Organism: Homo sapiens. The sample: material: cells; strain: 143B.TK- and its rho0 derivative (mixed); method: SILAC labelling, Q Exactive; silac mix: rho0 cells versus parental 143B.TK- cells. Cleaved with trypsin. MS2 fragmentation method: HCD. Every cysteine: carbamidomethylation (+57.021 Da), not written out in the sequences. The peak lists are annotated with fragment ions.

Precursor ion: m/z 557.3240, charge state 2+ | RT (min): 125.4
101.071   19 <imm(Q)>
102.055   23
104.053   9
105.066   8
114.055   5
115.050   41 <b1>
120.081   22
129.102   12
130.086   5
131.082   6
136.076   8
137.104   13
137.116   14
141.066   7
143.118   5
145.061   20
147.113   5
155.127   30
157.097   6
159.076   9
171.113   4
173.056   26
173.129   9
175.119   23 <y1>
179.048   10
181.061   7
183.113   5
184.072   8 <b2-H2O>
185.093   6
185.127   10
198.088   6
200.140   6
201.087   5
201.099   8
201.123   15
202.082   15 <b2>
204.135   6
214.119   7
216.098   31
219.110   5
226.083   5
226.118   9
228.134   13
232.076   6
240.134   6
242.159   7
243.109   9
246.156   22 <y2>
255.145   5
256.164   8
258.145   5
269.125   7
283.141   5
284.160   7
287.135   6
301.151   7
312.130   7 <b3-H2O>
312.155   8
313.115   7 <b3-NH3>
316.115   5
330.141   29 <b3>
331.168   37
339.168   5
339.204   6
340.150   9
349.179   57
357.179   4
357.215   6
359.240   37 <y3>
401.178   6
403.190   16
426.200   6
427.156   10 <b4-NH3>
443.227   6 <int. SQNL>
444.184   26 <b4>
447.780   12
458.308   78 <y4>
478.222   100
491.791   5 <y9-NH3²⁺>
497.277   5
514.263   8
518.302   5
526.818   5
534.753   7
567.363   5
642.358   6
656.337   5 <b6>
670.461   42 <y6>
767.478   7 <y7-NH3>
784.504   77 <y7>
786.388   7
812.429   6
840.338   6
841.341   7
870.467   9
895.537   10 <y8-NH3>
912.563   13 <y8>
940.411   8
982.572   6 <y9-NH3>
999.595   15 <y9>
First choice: [Carbamyl]-ASQNLVVLAR
Estimated confidence: 99%
Lower-ranked matches: none
Formula: C47H84N16O15; Calculated monoisotopic mass: 1112.6302 Da; Intensity explained: 38%; Bond coverage: 8 of 9; Neutral mass: 1112.633 Da; Stretches of unproven order: L5-V6